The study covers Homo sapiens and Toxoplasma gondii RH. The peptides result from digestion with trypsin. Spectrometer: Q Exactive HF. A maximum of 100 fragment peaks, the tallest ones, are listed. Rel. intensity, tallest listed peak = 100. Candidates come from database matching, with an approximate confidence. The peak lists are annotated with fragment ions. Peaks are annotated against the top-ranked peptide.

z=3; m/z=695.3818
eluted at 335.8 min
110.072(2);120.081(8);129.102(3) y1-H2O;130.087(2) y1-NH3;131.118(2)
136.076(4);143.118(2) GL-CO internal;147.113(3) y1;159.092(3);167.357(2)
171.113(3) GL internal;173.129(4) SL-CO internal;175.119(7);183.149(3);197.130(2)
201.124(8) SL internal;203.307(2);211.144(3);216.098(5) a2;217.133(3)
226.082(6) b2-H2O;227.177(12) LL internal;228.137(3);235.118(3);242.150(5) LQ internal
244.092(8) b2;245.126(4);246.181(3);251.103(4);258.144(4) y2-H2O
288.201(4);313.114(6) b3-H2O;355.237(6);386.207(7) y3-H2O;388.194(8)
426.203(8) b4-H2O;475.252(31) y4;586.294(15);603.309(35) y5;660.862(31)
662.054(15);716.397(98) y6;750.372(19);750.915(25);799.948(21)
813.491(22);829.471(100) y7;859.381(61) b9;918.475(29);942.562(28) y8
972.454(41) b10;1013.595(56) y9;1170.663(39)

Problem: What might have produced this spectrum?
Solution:
1) NESLADTAGLVALLLQAQEK | confident

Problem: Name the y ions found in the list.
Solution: y1, y4, y5, y6, y7, y8 and y9.